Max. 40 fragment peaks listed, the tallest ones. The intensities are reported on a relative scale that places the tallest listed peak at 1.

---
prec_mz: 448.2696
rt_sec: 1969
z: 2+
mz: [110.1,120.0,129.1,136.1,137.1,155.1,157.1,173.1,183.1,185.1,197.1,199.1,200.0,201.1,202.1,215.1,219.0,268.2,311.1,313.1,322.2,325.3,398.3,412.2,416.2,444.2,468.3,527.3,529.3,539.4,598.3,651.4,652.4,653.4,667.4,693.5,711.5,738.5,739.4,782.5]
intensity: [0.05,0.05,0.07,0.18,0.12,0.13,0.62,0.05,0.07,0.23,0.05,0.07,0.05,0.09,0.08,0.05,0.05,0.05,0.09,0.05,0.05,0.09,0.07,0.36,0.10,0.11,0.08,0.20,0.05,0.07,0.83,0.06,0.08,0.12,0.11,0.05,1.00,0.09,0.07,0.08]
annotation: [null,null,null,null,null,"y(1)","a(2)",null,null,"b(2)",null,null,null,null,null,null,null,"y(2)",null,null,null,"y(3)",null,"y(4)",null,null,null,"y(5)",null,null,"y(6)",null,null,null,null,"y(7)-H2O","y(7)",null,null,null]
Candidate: ALIADSGLK[+8.0142] [0.99]
Formula: C33[13C]6H70N8[15N]2O13
Backbone bonds with an ion: 7 of 8
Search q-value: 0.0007
From protein: Succinate--CoA ligase [ADP-forming] subunit beta, mitochondrial (SUCLA2, Q9P2R7)
Residues: 418-426
Organism: Homo sapiens

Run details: The sample derives from Homo sapiens. The sample: strain: HEK293 Flp-In T-REx; material: whole cell lysate; medium: SILAC DMEM high glucose with 10% dialyzed FBS; time: 72 h after siRNA transfection; silac mix: TRABD siRNA versus non-targeting siRNA. enzyme=trypsin. Instrument: Orbitrap Ascend (fragmentation by HCD). Expect fragment mass errors of up to 0.5 m/z.